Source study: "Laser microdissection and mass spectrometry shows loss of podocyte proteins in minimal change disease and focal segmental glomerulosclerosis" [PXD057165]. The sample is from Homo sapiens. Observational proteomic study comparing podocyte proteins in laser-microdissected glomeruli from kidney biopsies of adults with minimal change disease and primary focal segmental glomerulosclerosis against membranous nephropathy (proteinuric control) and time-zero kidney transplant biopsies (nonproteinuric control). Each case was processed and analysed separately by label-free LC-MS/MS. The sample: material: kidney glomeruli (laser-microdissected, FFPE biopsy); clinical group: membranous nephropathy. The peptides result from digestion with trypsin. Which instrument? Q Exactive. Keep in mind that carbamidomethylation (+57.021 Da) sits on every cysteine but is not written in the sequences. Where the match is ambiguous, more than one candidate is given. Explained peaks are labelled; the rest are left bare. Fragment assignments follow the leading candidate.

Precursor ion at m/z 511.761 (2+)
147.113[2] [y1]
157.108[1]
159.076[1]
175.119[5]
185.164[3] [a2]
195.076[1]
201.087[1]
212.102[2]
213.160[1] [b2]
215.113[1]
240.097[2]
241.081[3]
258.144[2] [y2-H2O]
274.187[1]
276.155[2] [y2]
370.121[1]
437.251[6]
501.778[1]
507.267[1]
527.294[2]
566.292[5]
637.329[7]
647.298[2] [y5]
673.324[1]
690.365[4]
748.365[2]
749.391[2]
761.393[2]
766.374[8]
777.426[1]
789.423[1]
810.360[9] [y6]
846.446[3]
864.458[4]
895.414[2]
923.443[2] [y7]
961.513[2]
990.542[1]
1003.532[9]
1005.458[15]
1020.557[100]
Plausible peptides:
* VLYNQEEK: probable, 85%
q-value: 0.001; Protein match: Nidogen-1 (NID1, P14543); Protein positions: 640-647; Neutral mass: 1021.507 Da; Order taken from the database: N4-E6